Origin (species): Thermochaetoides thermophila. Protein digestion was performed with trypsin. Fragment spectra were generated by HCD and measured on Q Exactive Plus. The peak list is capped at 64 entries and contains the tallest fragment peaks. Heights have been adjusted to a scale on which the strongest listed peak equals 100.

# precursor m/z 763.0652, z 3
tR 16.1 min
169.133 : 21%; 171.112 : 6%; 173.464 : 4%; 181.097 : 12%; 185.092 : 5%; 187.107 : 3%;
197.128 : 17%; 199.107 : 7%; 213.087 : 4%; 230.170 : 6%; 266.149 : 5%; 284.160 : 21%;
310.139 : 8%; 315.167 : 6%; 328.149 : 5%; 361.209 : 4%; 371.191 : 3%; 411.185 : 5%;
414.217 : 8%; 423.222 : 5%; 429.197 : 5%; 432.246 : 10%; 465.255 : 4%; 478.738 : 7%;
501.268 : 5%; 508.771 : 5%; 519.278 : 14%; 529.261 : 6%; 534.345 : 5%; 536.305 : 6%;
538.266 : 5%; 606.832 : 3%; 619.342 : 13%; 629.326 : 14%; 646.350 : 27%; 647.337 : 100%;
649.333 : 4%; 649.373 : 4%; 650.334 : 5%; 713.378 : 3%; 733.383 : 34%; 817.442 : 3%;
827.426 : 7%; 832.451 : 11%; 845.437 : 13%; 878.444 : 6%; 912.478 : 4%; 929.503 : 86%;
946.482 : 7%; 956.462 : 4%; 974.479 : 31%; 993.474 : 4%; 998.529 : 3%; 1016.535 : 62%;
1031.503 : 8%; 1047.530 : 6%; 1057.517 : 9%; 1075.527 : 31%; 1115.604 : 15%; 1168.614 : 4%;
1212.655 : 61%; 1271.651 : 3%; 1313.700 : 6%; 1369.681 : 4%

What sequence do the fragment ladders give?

From precursor m/z 763.0652 and charge 3+, the neutral mass comes to 2286.174 Da.

Stepping through the y ions from the C-terminus, beginning from water plus a proton (19.018):
y 646.350: +627.332 = a gap, not read here
y 733.383: +87.033 = S
y 832.451: +99.068 = V
y 929.503: +97.052 = P
y 1016.535: +87.032 = S
y 1115.604: +99.069 = V
y 1212.655: +97.051 = P
y 1313.700: +101.045 = T
Final y -> MH+: 973.48 = a gap, not read here

For the b series, read from the N-terminus and start from a proton (1.007):
b1 361.209: +360.202 = M with the terminal +229.16
b2 432.246: +71.037 = A
b3 519.278: +87.032 = S
b4 647.337: +128.059 = Q
b6 845.437: +198.100 = maybe P + T; order not shown
b7 974.479: +129.042 = E
b8 1075.527: +101.048 = T
b10 1271.651: +196.124 = maybe P + V; order not shown

Sequence with mass gaps: [TMT6plex]-MASQ[gap 198.100]ETPVSPVS[gap 627.332].

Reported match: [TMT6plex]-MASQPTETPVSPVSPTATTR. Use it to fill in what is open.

198.100 = PT (calculated 198.100)
627.332 = PTATTR (calculated 627.334)
Its calculated mass is 2286.173 Da, and the precursor gives 2286.174.

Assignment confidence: 0.99
Fragment matches: b_4+ at 647.337; y_9+ at 929.503; y_10+ at 1016.535; y_12+ at 1212.655; y_7+ at 733.383; b_8+ at 1075.527; b_7+ at 974.479; y_6+ at 646.350; internal-PVS at 284.160; internal-PV-CO at 169.133; internal-PV at 197.128; y_11+ at 1115.604; b_3+ at 519.278; b_4-H2O+ at 629.326; a_4+ at 619.342; b_6+ at 845.437; internal-PT-H2O at 181.097; y_8+ at 832.451; b_2+ at 432.246; b_8-H2O+ at 1057.517; internal-PTE-H2O at 310.139; b_6-H2O+ at 827.426; a_7+ at 946.482; internal-PT at 199.107; tag ion at 230.170; internal-PT-CO at 171.112; a_8+ at 1047.530; y_6-NH3++ at 315.167; y_13+ at 1313.700; b_3-H2O+ at 501.268; internal-PTET at 429.197; y_10++ at 508.771; internal-PTE at 328.149; y_5-H2O++ at 266.149; internal-SP at 185.092; y_9++ at 465.255; b_1+ at 361.209; y_9-NH3+ at 912.478; b_7-H2O+ at 956.462; b_10+ at 1271.651; y_10-H2O+ at 998.529; y_12++ at 606.832; internal-SPVS at 371.191; a_6+ at 817.442; internal-VS at 187.107